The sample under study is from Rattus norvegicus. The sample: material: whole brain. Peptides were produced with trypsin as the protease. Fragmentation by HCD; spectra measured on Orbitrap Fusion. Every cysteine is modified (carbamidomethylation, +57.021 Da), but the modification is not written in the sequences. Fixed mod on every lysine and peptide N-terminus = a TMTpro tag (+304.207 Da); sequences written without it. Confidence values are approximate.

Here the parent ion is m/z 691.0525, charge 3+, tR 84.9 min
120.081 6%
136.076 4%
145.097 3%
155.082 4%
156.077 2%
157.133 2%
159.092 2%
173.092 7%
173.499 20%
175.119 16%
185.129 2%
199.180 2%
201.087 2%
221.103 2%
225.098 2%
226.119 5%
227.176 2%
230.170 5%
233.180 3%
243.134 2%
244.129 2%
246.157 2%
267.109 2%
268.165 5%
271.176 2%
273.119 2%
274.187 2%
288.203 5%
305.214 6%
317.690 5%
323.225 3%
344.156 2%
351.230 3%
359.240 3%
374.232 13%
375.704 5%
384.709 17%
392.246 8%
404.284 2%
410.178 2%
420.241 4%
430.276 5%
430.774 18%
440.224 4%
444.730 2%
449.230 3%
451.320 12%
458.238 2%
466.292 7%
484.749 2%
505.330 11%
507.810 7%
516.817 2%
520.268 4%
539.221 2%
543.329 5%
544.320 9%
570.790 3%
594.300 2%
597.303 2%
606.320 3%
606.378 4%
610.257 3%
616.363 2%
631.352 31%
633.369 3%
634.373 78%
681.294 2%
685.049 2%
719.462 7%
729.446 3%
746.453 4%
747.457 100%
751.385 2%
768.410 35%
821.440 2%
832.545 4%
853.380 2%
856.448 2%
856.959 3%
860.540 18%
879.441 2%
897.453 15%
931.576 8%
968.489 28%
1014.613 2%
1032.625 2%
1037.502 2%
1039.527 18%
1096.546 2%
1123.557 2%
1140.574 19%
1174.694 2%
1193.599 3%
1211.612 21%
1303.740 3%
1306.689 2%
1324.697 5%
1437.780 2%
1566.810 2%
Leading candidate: SLELIATAAEHSNAAIR, 0.99
Modifications: only the fixed ones | Formula: C83[13C]7H152N24[15N]2O29 | Theoretical neutral mass: 2070.1394 Da | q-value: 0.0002 | Protein: FYVE, RhoGEF and PH domain-containing protein 1 (Fgd1, A0A8I5ZMG2) | Location: 548-564 | Precursor neutral mass: 2070.136 Da | Residues whose order the peaks leave open: none
Explained peaks: 747.457 [b4], 634.373 [b3], 768.410 [y7], 631.352 [y6], 968.489 [y9], 1211.612 [y12], 1140.574 [y11], 860.540 [b5], 1039.527 [y10], 384.709 [y7²⁺], 175.119 [y1], 897.453 [y8], 505.330 [b2], 544.320 [y5], 931.576 [b6], 392.246 [b1], 173.092 [int. AT], 719.462 [a4], 305.214 [whole tag], 226.119 [int. ATA-H2O], 288.203 [y2], 375.704 [y7-H2O²⁺], 430.276 [y4], 1324.697 [y13], 832.545 [a5], 440.224 [y8-H2O²⁺], 606.378 [a3], 520.268 [y10²⁺], 155.082 [int. AT-H2O], 1193.599 [y12-H2O], 359.240 [y3], 145.097 [int. AT-CO], 570.790 [y11²⁺], 729.446 [b4-H2O], 449.230 [y8²⁺], 856.959 [b14²⁺], 1303.740 [b10], 185.129 [int. IA], 1014.613 [b7-H2O], 344.156 [int. SNAA], 751.385 [y7-NH3], 1032.625 [b7], 244.129 [int. ATA], 484.749 [y9²⁺], 597.303 [y12-H2O²⁺], 267.109 [int. EH], 685.049 [prec-H2O³⁺], 1437.780 [y14], 410.178 [int. HSNA], 227.176 [int. LI], 199.180 [int. LI-CO], 1123.557 [y11-NH3], 243.134 [int. LE], 1306.689 [y13-H2O], 157.133 [int. IA-CO], 225.098 [int. HS], 616.363 [b3-H2O], 821.440 [b13²⁺], 201.087 [int. AE], 271.176 [y2-NH3], 1174.694 [b9], 273.119 [int. SNA], 879.441 [y8-H2O], 1566.810 [y15]